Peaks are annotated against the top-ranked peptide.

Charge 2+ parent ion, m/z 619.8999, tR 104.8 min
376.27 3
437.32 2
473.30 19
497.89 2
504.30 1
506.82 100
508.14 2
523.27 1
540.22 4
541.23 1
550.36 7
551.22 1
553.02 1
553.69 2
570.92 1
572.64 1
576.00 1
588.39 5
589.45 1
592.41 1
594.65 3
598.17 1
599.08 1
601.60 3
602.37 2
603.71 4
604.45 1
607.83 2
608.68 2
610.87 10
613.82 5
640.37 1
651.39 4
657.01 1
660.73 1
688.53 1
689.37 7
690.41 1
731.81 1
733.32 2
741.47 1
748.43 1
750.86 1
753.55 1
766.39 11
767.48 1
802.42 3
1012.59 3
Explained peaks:
376.27  y1
473.30  y2
588.39  y3
689.37  y4
802.42  y5
1012.59  y7
506.82  y7²⁺
550.36  b5
651.39  b6
766.39  b7
497.89  y7-H2O²⁺
610.87  precursor-H2O²⁺
551.22  b5 iso1
589.45  y3 iso1
690.41  y4 iso1
767.48  b7 iso1
Ranking:
#1 IIPLLTDPK(+229.16), probability 0.99
Molecular formula: C56[13C]4H104N11[15N]O15
Calculated monoisotopic mass: 1237.7849 Da
Explained intensity: 77%
Backbone bonds with an ion: 6 of 8
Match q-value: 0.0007
Protein: Epoxide hydrolase 1 (EPHX1, P07099)
Protein positions: 160-168
Protein's organism: Homo sapiens
Observed mass: 1237.785 Da
Residues the ladder does not order: P3-L4

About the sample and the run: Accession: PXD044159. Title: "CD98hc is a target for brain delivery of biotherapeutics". The specimen is from Homo sapiens. Cleavage enzyme: trypsin. Instrument and fragmentation method: Orbitrap Fusion, CID. Fragments were measured at unit resolution, so match them within 0.5 m/z.